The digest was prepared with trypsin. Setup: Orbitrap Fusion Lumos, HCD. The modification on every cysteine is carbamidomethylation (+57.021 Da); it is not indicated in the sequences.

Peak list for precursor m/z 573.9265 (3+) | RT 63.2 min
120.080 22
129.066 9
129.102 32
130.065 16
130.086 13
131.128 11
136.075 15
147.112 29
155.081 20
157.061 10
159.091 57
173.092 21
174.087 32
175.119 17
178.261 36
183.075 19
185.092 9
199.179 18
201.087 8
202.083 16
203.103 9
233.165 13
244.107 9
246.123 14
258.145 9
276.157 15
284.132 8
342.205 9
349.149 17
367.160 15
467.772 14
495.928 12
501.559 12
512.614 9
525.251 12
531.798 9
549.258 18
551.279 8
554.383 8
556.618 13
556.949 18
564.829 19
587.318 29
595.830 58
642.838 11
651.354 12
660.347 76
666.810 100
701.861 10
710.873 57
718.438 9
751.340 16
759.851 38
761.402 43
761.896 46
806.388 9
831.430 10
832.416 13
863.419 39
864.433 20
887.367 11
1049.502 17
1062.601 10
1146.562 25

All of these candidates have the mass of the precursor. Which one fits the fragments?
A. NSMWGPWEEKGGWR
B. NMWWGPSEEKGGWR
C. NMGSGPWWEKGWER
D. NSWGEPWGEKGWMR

D fits best. Matched b and y ion counts: 3 for A, 1 for B, 1 for C and 10 for D.

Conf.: 99%
Fragment assignments: {"y1": 175.119, "y4": 549.258, "y6": 806.388, "y7": 863.419, "y8": 1049.502, "y8(2+)": 525.251, "y9": 1146.562, "y11(2+)": 666.810, "y12(2+)": 759.851, "b2": 202.083, "y12-NH3(2+)": 751.340, "a2": 174.087, "imm. W": 159.091}